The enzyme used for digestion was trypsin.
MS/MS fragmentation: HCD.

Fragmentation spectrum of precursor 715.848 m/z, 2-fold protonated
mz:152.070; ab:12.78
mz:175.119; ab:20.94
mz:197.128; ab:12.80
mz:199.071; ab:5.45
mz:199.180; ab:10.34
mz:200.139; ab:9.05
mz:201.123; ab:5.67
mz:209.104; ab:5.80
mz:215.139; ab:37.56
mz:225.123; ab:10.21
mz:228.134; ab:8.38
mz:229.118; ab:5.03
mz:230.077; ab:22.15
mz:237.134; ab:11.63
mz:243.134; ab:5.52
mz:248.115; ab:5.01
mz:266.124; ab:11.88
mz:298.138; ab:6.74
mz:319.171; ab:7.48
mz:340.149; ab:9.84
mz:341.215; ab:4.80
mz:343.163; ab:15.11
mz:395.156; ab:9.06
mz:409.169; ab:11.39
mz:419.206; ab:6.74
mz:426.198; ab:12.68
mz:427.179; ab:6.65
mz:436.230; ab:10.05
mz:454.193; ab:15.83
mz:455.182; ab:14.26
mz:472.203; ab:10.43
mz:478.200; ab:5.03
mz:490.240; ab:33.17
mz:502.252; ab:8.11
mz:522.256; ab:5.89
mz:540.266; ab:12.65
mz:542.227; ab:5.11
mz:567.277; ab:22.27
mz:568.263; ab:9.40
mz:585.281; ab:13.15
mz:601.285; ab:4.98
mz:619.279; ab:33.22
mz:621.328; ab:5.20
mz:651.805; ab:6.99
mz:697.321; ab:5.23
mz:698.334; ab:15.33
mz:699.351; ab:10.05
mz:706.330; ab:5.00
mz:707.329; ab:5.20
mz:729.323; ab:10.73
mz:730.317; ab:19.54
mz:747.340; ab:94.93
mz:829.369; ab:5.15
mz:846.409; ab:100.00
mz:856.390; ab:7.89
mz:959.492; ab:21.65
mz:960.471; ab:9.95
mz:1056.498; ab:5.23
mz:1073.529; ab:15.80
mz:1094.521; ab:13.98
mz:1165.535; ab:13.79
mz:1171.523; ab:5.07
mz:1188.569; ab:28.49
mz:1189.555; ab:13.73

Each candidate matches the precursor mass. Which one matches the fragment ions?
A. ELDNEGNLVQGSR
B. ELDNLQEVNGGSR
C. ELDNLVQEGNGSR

Candidate C.

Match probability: 0.99
Ion assignments: 175.119 is y1 | 200.139 is int NL-CO | 201.123 is int LD-CO | 215.139 is a2 | 225.123 is b2-H2O | 228.134 is int NL | 229.118 is int LD | 230.077 is int DN | 243.134 is b2 | 319.171 is y3 | 340.149 is b3-H2O | 343.163 is int LDN | 454.193 is b4-H2O | 455.182 is b4-NH3 | 472.203 is b4 | 490.240 is y5 | 567.277 is b5-H2O | 568.263 is b5-NH3 | 585.281 is b5 | 619.279 is y6 | 707.329 is precursor-NH3++ | 729.323 is y7-H2O | 730.317 is y7-NH3 | 747.340 is y7 | 829.369 is y8-NH3 | 846.409 is y8 | 959.492 is y9 | 1056.498 is y10-NH3 | 1073.529 is y10 | 1094.521 is b10-H2O | 1171.523 is y11-NH3 | 1188.569 is y11